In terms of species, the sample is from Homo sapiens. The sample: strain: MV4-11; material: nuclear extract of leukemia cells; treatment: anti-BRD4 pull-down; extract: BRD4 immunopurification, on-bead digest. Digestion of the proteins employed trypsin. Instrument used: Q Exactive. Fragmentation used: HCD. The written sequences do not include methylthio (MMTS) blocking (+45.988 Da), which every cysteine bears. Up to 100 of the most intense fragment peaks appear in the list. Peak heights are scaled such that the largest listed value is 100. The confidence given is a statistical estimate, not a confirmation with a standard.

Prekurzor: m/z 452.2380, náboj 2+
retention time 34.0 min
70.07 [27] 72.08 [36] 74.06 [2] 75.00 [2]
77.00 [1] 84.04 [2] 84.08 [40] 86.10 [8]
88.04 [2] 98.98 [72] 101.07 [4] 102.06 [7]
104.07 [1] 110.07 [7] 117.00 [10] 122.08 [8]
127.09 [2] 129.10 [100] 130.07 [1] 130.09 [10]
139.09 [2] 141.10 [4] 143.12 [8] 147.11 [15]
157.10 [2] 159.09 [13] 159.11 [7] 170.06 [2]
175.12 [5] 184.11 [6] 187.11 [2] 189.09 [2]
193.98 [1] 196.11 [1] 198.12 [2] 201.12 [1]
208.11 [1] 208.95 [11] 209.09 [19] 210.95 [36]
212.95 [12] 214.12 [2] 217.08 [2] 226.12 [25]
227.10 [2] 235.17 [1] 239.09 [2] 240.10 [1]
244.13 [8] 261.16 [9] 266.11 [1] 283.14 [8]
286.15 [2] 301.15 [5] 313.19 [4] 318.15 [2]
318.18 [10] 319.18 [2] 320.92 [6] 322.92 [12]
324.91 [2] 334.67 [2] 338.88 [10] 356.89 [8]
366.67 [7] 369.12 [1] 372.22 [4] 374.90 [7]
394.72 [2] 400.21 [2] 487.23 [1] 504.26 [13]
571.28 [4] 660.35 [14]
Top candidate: DKGVWGNK
Posterior probability: 99%
Close rivals: none
Chemical formula: C40H62N12O12
Monoisotopic mass: 902.4610 Da
Precursor mass error: +0.5 ppm
Cleavages seen: 7 of 7
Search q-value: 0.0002
Protein's organism: Homo sapiens
Observed mass: 902.461 Da
Order not shown by the fragments: none
Ion assignments: y1-H2O 129.10, imm. K-NH3 84.08, imm. V 72.08, b2-H2O 226.12, y1 147.11, y6 660.35, imm. W 159.09, y4 504.26, y3 318.18, y1-NH3 130.09, y2 261.16, b3-H2O 283.14, b2 244.13, b3 301.15, b2-NH3 227.10, y7²⁺ 394.72, a1 88.04, y4-NH3 487.23